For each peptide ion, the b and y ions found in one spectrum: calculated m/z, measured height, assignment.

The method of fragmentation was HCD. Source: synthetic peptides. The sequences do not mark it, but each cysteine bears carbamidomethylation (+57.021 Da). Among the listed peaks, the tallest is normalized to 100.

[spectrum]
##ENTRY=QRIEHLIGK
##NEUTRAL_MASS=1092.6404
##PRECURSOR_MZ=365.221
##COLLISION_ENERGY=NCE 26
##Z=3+
Peak m/z	Relative	Annotation
147.11	37	y1
204.13	60	y2
215.65	3	y4(2+)
264.15	4	b4(2+)
284.18	16	y5(2+)
285.17	8	b2
317.22	50	y3
332.68	100	b5(2+)
389.22	52	b6(2+)
398.25	7	b3
430.30	40	y4
445.76	8	b7(2+)
474.27	14	b8(2+)
527.29	71	b4
567.36	8	y5
664.35	83	b5
777.44	12	b6

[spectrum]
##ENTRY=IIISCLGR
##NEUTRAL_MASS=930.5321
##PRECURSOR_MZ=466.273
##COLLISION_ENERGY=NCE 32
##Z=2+
Peak m/z	Relative	Annotation
175.12	5	y1
227.18	26	b2
232.14	2	y2
345.22	2	y3
505.26	7	y4
592.29	41	y5
705.37	100	y6
818.46	13	y7

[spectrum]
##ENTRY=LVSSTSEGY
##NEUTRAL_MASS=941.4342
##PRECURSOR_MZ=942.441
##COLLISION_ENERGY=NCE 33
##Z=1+
Peak m/z	Relative	Annotation
182.08	33	y1
213.16	100	b2
239.10	39	y2
300.19	59	b3
368.15	18	y3
387.22	13	b4
455.18	21	y4
488.27	7	b5
556.22	14	y5
730.29	12	y7

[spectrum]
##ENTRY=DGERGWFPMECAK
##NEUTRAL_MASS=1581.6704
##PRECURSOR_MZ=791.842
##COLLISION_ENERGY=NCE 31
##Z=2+
Peak m/z	Relative	Annotation
147.11	19	y1
218.15	16	y2
378.18	31	y3
424.69	2	b7(2+)
458.20	6	b4
473.21	7	b8(2+)
507.22	12	y4
603.26	3	b10(2+)
638.26	6	y5
641.30	6	y10(2+)
683.27	2	b11(2+)
701.30	9	b6
734.33	100	y12(2+)
735.32	46	y6
848.37	56	b7
882.38	9	y7
1076.46	15	b9
1125.49	2	y9
1205.50	29	b10
1365.54	9	b11
1436.57	8	b12

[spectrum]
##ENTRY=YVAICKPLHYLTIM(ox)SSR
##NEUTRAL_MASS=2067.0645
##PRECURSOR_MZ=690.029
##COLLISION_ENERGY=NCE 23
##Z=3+
Peak m/z	Relative	Annotation
175.12	3	y1
263.14	31	b2
334.18	17	b3
447.26	6	b4
496.22	3	y4
541.79	8	b9(2+)
609.30	8	y5
623.33	8	b10(2+)
667.35	8	y11(2+)
679.87	11	b11(2+)
710.35	14	y6
730.39	3	b12(2+)
731.40	8	y12(2+)
811.41	31	y13(2+)
823.43	11	y7
867.96	19	y14(2+)
903.47	100	y15(2+)
903.97	67	b15(2+)
953.01	3	y16(2+)
986.50	11	y8

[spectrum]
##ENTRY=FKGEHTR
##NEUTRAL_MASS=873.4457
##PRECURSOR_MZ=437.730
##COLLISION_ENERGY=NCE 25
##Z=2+
Peak m/z	Relative	Annotation
175.12	2	y1
276.17	17	b2
300.15	2	y5(2+)
364.20	30	y6(2+)
413.23	7	y3
462.23	1	b4
542.27	3	y4
599.29	100	b5
727.38	4	y6

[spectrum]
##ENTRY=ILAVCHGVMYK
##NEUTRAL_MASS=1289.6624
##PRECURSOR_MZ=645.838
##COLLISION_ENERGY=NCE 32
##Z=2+
Peak m/z	Relative	Annotation
147.11	27	y1
227.18	82	b2
298.21	51	b3
310.18	28	y2
367.69	3	y6(2+)
397.28	4	b4
441.22	19	y3
447.70	26	y7(2+)
497.24	26	y8(2+)
532.75	63	y9(2+)
540.29	5	y4
557.31	1	b5
589.30	53	y10(2+)
597.31	34	y5
694.37	4	b6
734.37	38	y6
751.39	7	b7
850.46	16	b8
894.40	70	y7
981.50	14	b9
993.46	39	y8
1064.50	100	y9
1144.56	6	b10
1177.59	13	y10

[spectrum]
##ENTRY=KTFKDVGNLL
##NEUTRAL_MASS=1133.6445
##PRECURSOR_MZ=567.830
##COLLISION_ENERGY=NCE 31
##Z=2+
Peak m/z	Relative	Annotation
132.10	45	y1
230.15	7	b2
245.19	37	y2
377.22	7	b3
445.74	22	b8(2+)
502.28	27	b9(2+)
505.31	10	b4
515.32	8	y5
620.34	11	b5
719.41	14	b6
758.44	8	y7
776.43	22	b7
890.47	100	b8
905.51	25	y8
1003.56	26	b9
1006.56	39	y9

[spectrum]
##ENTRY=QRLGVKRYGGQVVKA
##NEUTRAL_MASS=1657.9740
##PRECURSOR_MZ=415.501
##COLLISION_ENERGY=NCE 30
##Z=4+
Peak m/z	Relative	Annotation
208.65	4	y4(2+)
218.15	43	y2
228.14	3	b4(2+)
277.67	1	b5(2+)
280.18	1	b7(3+)
285.17	7	b2
317.22	18	y3
353.55	1	b9(3+)
369.22	2	y10(3+)
372.55	10	b10(3+)
402.24	5	y11(3+)
415.24	38	b11(3+)
416.29	9	y4
419.77	2	b7(2+)
421.25	2	y12(3+)
448.26	12	b12(3+)
455.27	23	b4
481.28	4	b13(3+)
489.28	2	y9(2+)
510.98	2	y14(3+)
523.98	1	b14(3+)
529.81	3	b9(2+)
553.33	10	y10(2+)
554.34	7	b5
558.33	24	b10(2+)
602.86	1	y11(2+)
622.35	100	b11(2+)
631.37	2	y12(2+)
658.39	40	y7
671.89	59	b12(2+)
721.42	13	b13(2+)

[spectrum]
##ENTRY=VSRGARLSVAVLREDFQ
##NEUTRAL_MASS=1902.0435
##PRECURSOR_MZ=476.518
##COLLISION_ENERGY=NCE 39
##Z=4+
Peak m/z	Relative	Annotation
147.08	10	y1
187.11	3	b2
314.19	6	b6(2+)
343.21	1	b3
414.25	4	b8(2+)
455.95	6	b13(3+)
463.78	5	b9(2+)
498.97	6	b14(3+)
499.30	18	b10(2+)
537.31	100	b15(3+)
548.83	9	b11(2+)
586.33	3	b16(3+)
605.37	4	b12(2+)

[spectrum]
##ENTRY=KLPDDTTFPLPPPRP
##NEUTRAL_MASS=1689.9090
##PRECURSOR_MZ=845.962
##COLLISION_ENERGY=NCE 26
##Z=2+
Peak m/z	Relative	Annotation
116.07	14	y1
242.19	25	b2
369.22	6	y3
454.27	10	b4
466.28	17	y4
563.33	83	y5
569.29	11	b5
725.37	100	y13(2+)
771.39	8	b7
773.47	93	y7
781.91	30	y14(2+)
788.43	19	b14(2+)
918.46	16	b8
920.54	29	y8
1021.58	15	y9
1122.63	13	y10
1128.59	31	b10
1237.66	13	y11
1449.74	33	y13

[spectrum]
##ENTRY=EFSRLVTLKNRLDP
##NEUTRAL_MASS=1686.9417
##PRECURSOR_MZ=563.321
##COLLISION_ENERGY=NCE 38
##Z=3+
Peak m/z	Relative	Annotation
116.07	100	y1
371.71	14	y6(2+)
520.25	23	b4
614.33	97	y5
633.34	31	b5
672.89	18	b11(2+)
706.42	36	y12(2+)
732.40	39	b6
742.42	92	y6
779.96	11	y13(2+)
786.95	56	b13(2+)
833.45	43	b7
855.50	29	y7
946.54	20	b8
956.55	34	y8